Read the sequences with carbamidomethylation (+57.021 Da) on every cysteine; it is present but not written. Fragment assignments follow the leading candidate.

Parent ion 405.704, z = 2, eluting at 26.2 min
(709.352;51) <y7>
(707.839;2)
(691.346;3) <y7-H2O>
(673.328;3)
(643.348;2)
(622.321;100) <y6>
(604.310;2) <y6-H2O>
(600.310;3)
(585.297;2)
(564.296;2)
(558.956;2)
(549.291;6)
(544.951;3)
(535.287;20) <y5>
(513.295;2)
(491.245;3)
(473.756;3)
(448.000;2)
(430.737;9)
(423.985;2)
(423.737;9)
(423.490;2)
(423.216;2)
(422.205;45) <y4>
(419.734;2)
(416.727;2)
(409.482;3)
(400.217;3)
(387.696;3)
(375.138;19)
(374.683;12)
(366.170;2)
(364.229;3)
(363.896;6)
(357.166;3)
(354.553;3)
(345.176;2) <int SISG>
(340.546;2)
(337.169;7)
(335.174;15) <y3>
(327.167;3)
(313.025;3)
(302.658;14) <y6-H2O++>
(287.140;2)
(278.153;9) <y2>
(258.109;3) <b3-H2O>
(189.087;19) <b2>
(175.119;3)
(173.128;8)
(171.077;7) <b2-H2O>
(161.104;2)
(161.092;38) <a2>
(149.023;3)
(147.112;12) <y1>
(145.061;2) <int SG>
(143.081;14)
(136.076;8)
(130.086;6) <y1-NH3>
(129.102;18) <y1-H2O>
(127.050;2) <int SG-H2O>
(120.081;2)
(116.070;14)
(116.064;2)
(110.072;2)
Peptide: TSSISGMK (0.99)
Modified residues: none | Chemical formula: C32H59N9O13S | Matched intensity: 66% | Bond coverage: 7 of 7 | Taxon: Homo sapiens | Measured neutral mass: 809.393 Da

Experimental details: Derived from Homo sapiens. Fragmentation = HCD.